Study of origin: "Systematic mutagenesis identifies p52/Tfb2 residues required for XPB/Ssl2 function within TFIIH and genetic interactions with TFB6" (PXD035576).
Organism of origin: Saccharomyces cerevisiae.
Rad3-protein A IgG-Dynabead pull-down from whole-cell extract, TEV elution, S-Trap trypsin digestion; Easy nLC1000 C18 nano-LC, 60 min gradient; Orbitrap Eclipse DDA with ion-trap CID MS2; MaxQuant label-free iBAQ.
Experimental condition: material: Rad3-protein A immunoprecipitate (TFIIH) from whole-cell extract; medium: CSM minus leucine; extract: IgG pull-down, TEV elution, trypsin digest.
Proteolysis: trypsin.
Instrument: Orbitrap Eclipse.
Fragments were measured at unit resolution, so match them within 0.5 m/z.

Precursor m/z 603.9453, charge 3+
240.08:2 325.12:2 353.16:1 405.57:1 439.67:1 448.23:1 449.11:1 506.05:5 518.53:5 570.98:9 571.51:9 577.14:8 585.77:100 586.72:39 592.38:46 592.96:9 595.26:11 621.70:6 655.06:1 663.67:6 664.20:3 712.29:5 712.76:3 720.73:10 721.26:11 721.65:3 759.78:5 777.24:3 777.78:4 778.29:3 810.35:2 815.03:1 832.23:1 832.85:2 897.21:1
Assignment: QQINSNNNSNSNGPGHK, confident, 99%
Share of listed intensity explained: 24%; Backbone bonds with an ion: 5 of 16; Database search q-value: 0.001; Neutral mass: 1808.814 Da
Interpreted peaks: 570.98 [b5]; 592.38 [b11-H2O²⁺]; 663.67 [y13²⁺]; 721.26 [y14²⁺]; 777.78 [y15²⁺]; 810.35 [y8]